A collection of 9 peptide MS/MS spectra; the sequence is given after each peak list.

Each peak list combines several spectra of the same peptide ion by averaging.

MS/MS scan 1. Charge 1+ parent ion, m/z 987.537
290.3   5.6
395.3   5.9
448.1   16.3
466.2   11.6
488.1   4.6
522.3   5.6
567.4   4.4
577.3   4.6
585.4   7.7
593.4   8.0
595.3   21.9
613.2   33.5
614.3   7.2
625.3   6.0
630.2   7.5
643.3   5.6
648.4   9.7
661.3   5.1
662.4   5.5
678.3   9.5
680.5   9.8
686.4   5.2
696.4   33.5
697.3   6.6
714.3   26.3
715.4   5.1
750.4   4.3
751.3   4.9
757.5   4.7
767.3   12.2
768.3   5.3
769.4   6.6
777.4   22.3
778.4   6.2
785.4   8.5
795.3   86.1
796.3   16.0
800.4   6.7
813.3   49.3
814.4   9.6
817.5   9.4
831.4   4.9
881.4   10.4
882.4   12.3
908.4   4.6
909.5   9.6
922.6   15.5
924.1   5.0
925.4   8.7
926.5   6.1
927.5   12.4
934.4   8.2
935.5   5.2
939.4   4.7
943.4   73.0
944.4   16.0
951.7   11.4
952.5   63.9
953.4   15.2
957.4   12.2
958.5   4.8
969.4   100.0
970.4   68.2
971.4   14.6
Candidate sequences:
1. GLHSAFTVR	very high, 99%
Modified residues: none; Cleavages seen: 6 of 8; Protein match: Large ribosomal subunit protein bL19 (rplS, P0A7K6)
Peak identities: 680.5 = y6+, 817.5 = y7+, 466.2 = b5+, 613.2 = b6+, 714.3 = b7+, 813.3 = b8+, 448.1 = b5-H2O+, 595.3 = b6-H2O+, 696.4 = b7-H2O+, 795.3 = b8-H2O+, 785.4 = a8+, 969.4 = p-H2O+, 614.3 = b6+ M+1, 697.3 = b7-H2O+ M+1, 715.4 = b7+ M+1, 796.3 = b8-H2O+ M+1, 814.4 = b8+ M+1

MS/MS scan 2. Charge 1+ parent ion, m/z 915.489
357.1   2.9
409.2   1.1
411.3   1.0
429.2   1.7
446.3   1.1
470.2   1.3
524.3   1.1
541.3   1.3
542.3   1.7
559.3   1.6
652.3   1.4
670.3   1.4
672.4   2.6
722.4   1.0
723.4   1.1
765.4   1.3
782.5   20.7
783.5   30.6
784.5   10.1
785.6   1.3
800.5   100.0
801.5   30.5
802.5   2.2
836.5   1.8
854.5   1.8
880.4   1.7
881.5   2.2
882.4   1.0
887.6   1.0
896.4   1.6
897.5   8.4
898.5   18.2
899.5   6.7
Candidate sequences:
1. DQLLAEAR	very high, 99%
Modified residues: none; Cleavages seen: 2 of 7; Protein match: Pyruvate dehydrogenase E1 component (aceE, P0AFG8)
Peak identities: 672.4 = y6+, 800.5 = y7+, 782.5 = y7-H2O+, 783.5 = y7-NH3+, 897.5 = p-H2O+, 898.5 = p-NH3+, 784.5 = y7-NH3+ M+1, 801.5 = y7+ M+1

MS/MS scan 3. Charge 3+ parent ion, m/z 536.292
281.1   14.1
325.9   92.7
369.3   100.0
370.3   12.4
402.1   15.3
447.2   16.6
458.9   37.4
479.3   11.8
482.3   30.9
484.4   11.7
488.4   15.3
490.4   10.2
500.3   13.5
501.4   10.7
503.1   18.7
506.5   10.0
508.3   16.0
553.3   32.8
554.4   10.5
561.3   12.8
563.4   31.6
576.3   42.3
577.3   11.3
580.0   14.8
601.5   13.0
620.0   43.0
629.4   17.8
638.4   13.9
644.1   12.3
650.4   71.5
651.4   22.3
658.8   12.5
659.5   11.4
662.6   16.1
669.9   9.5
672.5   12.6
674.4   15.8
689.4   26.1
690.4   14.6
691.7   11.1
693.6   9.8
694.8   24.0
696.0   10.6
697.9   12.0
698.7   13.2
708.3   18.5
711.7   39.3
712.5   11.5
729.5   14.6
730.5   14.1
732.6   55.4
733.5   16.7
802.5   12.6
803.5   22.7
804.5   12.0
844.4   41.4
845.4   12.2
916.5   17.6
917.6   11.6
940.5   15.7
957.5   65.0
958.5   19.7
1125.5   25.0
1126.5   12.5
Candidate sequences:
1. ALVAENMDLPAIPPR	very high, 99%
Modified residues: none; Cleavages seen: 9 of 14; Protein match: Dipeptidyl carboxypeptidase (dcp, P24171)
Peak identities: 369.3 = y3+, 482.3 = y4+, 553.3 = y5+, 650.4 = y6+, 325.9 = y6++, 662.6 = y12++, 711.7 = y13++, 484.4 = b5+, 729.5 = b7+, 844.4 = b8+, 957.5 = b9+, 479.3 = b9++, 1125.5 = b11+, 563.4 = b11++, 620.0 = b12++, 659.5 = b13-H2O++, 370.3 = y3+ M+1, 554.4 = y5+ M+1, 651.4 = y6+ M+1, 845.4 = b8+ M+1, 958.5 = b9+ M+1, 1126.5 = b11+ M+1

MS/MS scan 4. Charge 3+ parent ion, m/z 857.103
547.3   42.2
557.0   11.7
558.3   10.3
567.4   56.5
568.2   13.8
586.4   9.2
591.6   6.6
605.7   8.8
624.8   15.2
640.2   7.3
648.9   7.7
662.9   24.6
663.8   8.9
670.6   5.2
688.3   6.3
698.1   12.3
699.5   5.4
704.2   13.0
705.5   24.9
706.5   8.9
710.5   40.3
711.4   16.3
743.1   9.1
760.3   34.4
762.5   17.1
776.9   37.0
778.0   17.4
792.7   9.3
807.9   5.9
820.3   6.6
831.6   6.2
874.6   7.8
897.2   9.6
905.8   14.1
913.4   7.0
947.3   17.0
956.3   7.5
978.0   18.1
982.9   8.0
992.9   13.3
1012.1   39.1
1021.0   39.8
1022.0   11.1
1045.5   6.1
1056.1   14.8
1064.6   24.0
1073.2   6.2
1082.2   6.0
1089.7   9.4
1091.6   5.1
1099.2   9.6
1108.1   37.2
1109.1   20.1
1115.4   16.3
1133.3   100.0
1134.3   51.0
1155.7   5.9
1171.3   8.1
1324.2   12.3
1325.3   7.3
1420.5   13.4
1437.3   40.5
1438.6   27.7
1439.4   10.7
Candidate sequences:
1. EYFAGNLSIIDTLPTATGGTPFQR	high, 90%
Modified residues: none; Cleavages seen: 4 of 23; Protein match: Methylated-DNA--protein-cysteine methyltransferase (ogt, P0AFH0)
Peak identities: 547.3 = y4+, 705.5 = y6+, 762.5 = y7+, 662.9 = b12++, 1012.1 = b20++, 688.3 = y6-NH3+, 1091.6 = b10-NH3+, 710.5 = b13-H2O++, 706.5 = y6+ M+1

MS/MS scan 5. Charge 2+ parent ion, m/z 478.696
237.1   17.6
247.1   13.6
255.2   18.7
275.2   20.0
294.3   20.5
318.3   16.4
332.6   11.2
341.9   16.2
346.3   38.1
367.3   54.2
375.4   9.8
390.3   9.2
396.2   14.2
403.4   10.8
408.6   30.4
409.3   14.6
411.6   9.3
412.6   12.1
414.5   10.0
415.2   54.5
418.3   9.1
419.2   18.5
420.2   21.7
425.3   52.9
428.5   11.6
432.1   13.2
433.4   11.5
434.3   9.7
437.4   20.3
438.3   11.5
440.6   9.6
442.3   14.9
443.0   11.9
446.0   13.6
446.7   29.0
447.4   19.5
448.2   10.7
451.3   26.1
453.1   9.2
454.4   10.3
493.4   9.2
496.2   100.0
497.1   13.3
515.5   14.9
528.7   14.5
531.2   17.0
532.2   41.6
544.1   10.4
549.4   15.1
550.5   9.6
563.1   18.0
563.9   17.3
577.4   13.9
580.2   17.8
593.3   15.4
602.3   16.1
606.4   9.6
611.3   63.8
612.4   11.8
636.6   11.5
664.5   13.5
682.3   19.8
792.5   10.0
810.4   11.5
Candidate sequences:
1. E[Glu->pyro-Glu]YADAMM[Oxidation]K	high, 90%
2. E[Glu->pyro-Glu]YADAM[Oxidation]MK	very low, 5%
The fragments leave the site open.
Modified residues: cyclisation to pyroglutamate on E1 and oxidation on M7; Cleavages seen: 6 of 7; Protein match: Dipeptide-binding protein (dppA, P23847)
Peak identities, taking the likeliest candidate: 294.3 = y2+, 425.3 = y3+, 496.2 = y4+, 611.3 = y5+, 682.3 = y6+, 275.2 = b2+, 346.3 = b3+, 532.2 = b5+, 810.4 = b7+, 247.1 = a2+, 318.3 = a3+, 497.1 = y4+ M+1, 612.4 = y5+ M+1

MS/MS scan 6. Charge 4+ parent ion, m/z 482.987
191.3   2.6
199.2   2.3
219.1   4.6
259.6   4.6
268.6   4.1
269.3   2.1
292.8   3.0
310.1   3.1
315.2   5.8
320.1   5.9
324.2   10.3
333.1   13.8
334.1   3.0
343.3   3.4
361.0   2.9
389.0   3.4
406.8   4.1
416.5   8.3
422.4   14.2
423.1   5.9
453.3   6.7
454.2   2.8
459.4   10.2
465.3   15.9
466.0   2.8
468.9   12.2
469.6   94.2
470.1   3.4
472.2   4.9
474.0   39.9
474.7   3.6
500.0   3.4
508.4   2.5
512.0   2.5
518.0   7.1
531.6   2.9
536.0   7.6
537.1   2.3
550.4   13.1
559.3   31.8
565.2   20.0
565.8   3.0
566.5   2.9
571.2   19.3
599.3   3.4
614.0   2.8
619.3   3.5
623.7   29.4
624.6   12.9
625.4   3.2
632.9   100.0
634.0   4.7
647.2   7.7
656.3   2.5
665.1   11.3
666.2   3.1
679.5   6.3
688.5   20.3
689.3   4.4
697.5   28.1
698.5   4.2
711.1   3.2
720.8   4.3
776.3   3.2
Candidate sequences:
1. AFTSEEFTHFLEELTK	very high, 99%
Modified residues: none; Cleavages seen: 6 of 15; Protein match: Enolase (eno, P0A6P9)
Peak identities: 619.3 = y5+, 559.3 = y9++, 632.9 = y10++, 422.4 = y10+++, 697.5 = y11++, 465.3 = y11+++, 571.2 = y14+++, 219.1 = b2+, 320.1 = b3+, 665.1 = b6+, 333.1 = b6++, 550.4 = y9-H2O++, 688.5 = y11-H2O++, 666.2 = b6+ M+1

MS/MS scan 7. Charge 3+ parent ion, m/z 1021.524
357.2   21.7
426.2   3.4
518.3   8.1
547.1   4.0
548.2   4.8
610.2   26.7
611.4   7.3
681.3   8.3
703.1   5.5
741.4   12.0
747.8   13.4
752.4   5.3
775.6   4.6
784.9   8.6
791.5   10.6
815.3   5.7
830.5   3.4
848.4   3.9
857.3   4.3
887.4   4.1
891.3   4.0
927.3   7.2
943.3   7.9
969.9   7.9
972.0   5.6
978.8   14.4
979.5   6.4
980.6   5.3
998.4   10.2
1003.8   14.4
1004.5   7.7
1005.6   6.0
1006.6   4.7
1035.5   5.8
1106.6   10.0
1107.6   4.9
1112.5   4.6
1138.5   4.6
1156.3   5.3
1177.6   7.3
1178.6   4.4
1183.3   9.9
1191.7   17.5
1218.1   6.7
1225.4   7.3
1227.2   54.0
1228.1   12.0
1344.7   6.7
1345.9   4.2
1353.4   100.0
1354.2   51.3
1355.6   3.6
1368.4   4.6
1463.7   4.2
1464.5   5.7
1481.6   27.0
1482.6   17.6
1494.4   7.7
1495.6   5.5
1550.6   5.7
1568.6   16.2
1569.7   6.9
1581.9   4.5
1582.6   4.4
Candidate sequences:
1. EPGAALETSAANAGQISPGYAAPWAAPGVPLK	high, 90%
Modified residues: none; Cleavages seen: 15 of 31; Protein match: D-amino acid dehydrogenase (dadA, P0A6J5)
Peak identities: 357.2 = y3+, 610.2 = y6+, 681.3 = y7+, 752.4 = y8+, 1035.5 = y10+, 518.3 = y10++, 1106.6 = y11+, 1177.6 = y12+, 747.8 = y15++, 1581.9 = y16+, 791.5 = y16++, 426.2 = b5+, 927.3 = b10+, 998.4 = b11+, 1112.5 = b12+, 1183.3 = b13+, 1368.4 = b15+, 1481.6 = b16+, 741.4 = b16++, 1568.6 = b17+, 784.9 = b17++, 943.3 = b20++, 978.8 = b21++, 1191.7 = b25++, 1227.2 = b26++, 1353.4 = b29++, 1550.6 = b17-H2O+, 969.9 = b21-H2O++, 1218.1 = b26-H2O++, 1344.7 = b29-H2O++, 1107.6 = y11+ M+1, 1178.6 = y12+ M+1, 1482.6 = b16+ M+1, 1569.7 = b17+ M+1

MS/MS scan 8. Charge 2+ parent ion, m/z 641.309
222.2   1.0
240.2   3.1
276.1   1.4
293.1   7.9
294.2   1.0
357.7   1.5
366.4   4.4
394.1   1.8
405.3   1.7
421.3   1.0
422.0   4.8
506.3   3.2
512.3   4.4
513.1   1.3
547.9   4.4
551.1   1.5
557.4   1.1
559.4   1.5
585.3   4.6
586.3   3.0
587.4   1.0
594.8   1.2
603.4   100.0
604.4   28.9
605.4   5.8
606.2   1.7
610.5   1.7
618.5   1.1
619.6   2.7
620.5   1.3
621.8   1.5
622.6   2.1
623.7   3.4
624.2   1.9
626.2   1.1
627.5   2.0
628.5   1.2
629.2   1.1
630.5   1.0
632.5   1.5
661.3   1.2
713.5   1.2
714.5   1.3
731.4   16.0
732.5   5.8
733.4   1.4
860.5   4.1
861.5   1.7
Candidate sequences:
1. E[Glu->pyro-Glu]FYEKPTTER	very high, 99%
Modified residues: cyclisation to pyroglutamate on E1; Cleavages seen: 4 of 9; Protein match: Small ribosomal subunit protein bS21 (rpsU, P68679)
Peak identities: 506.3 = y4+, 603.4 = y5+, 731.4 = y6+, 366.4 = y6++, 512.3 = y8++, 585.3 = y5-H2O+, 604.4 = y5+ M+1, 732.5 = y6+ M+1

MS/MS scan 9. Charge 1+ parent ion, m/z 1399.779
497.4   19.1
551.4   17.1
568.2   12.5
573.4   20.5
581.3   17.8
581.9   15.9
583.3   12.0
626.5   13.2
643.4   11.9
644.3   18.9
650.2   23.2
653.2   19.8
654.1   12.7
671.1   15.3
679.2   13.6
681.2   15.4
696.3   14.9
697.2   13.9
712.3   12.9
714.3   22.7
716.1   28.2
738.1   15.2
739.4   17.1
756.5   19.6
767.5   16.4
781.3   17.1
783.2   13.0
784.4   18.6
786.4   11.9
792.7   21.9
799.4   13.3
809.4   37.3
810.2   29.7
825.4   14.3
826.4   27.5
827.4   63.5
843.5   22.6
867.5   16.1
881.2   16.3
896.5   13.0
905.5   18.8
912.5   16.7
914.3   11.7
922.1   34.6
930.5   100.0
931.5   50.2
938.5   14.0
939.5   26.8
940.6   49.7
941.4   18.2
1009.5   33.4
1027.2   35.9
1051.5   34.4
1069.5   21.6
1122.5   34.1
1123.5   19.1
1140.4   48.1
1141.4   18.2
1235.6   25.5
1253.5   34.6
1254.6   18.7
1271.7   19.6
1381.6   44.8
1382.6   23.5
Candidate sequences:
1. GALIDSQAAIEALK	very high, 99%
Modified residues: none; Cleavages seen: 7 of 13; Protein match: D-lactate dehydrogenase (ldhA, P52643)
Peak identities: 573.4 = y5+, 644.3 = y6+, 843.5 = y8+, 930.5 = y9+, 1271.7 = y12+, 827.4 = b9+, 940.6 = b10+, 1069.5 = b11+, 826.4 = y8-NH3+, 809.4 = b9-H2O+, 1051.5 = b11-H2O+, 1122.5 = b12-H2O+, 1235.6 = b13-H2O+, 799.4 = a9+, 912.5 = y9-H2O+ or a10+, 1381.6 = p-H2O+, 931.5 = y9+ M+1, 941.4 = b10+ M+1, 1123.5 = b12-H2O+ M+1

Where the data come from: Organism: Escherichia coli. Peptide fragmentation: CID. Low-resolution MS/MS; allow 0.5 m/z on fragment masses.